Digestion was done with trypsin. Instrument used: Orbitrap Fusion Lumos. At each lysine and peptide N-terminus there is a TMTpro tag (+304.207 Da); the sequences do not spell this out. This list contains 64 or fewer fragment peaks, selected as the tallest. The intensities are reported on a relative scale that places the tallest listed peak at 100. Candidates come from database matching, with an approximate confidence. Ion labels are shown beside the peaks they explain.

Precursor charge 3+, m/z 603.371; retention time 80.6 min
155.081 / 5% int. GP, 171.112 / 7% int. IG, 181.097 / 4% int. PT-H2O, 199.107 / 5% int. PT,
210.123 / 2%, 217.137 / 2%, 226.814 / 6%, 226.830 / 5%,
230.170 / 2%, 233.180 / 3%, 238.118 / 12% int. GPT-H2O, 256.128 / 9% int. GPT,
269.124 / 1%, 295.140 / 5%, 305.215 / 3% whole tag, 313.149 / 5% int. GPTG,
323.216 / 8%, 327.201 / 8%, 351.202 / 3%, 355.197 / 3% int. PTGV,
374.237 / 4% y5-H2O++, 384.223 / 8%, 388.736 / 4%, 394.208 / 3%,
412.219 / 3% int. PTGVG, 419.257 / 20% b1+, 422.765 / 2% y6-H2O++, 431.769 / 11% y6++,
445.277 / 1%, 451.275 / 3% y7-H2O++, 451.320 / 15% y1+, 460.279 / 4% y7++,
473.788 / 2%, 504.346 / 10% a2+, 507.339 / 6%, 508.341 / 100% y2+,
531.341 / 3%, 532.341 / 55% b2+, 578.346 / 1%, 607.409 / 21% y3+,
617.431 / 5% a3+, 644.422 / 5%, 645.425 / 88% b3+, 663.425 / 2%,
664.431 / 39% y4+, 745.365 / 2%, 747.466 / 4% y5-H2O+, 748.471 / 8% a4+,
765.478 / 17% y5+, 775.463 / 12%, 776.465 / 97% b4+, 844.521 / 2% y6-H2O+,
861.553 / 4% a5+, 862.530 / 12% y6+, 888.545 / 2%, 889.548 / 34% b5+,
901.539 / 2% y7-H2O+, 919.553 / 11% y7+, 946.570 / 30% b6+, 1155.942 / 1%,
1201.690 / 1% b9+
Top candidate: NILMIGPTGVGK
Conf.: 0.99
PTMs: only the fixed ones
Formula: C69[13C]14H144N16[15N]4O21S
Calculated monoisotopic mass: 1807.0887 Da
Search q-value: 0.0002
Order taken from the database: none